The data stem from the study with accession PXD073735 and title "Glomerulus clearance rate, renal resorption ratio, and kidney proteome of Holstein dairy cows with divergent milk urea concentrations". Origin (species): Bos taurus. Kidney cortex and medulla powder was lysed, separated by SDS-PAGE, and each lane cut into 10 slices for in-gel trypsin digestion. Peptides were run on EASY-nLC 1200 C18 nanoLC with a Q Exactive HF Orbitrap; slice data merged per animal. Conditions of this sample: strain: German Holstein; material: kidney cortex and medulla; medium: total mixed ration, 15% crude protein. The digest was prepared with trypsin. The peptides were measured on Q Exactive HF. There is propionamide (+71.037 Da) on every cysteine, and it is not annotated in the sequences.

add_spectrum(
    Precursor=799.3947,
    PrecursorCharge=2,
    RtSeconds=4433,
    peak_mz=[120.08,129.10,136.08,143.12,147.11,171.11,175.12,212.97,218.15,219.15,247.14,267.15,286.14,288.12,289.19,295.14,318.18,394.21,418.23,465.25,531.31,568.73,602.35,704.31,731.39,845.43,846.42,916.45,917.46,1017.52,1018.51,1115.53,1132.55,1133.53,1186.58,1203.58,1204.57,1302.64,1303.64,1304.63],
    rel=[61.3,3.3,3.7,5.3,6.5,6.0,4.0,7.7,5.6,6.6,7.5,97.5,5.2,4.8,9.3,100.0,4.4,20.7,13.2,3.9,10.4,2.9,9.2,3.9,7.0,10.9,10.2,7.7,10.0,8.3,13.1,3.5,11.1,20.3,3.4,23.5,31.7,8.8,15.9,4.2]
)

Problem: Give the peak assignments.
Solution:
  147.11 y1
  218.15 y2
  289.19 y3
  418.23 y4
  531.31 y5
  602.35 y6
  731.39 y7
  846.42 y8
  917.46 y9
  1018.51 y10
  1133.53 y11
  1204.57 y12
  1303.64 y13
  295.14 b2
  394.21 b3
  465.25 b4
  129.10 y1-H2O
  1115.53 y11-H2O
  1186.58 y12-H2O
  267.15 a2
  143.12 internal VA-CO
  171.11 internal VA
  219.15 internal FV-CO
  247.14 internal FV
  286.14 internal VAD
  288.12 internal ADT
  318.18 internal FVA
  120.08 imm. F

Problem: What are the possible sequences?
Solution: FFVADTAS[Formyl]EALEAAK (fairly high, 90%)